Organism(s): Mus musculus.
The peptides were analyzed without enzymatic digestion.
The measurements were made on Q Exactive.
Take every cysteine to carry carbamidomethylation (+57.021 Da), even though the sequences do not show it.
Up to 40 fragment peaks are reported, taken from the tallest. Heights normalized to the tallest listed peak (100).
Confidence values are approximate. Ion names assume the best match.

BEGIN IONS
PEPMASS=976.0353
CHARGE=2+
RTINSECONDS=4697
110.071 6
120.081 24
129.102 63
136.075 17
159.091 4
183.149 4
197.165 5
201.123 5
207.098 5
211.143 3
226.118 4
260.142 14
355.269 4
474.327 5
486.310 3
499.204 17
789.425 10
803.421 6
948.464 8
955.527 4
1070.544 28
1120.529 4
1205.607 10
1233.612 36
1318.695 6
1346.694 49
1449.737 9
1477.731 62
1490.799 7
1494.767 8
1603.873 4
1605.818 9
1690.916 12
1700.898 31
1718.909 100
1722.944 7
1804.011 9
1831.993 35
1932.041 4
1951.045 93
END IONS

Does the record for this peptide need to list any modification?
No, none.

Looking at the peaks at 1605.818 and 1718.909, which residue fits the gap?
The difference is 113.091, which corresponds to leucine or isoleucine (L/I), residue mass 113.084.

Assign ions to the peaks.
474.327: y(4), 1722.944: y(15), 955.527: b(9), 1070.544: b(10), 1233.612: b(11), 1346.694: b(12), 1477.731: b(13), 1605.818: b(14), 803.421: b(14) 2+, 1718.909: b(15), 1831.993: b(16), 1700.898: b(15)-H2O, 201.123: a(2), 1205.607: a(11), 1318.695: a(12), 1449.737: a(13), 1690.916: a(15), 1951.045: prec, 260.142: int(MK), 355.269: int(KIL), 486.310: int(LMKI), 136.075: imm(Y)

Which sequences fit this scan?
1) LDLAGRDLTDYLMKILT (secure, 99%)

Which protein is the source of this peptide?
Actin, cytoplasmic 2 (Actg1, P63260), residues 178 to 194; number of other genes with the same peptide: 7.

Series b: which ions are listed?
b9, b10, b11, b12, b13, b14, b15 and b16.

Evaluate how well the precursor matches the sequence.
Since the calculated m/z is 976.0321, the error works out to +3.3 ppm.

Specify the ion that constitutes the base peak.
The ion b(15) gives the peak at m/z 1718.909; it corresponds to the first 15 residues (LDLAGRDLTDYLMKI), charge 1+.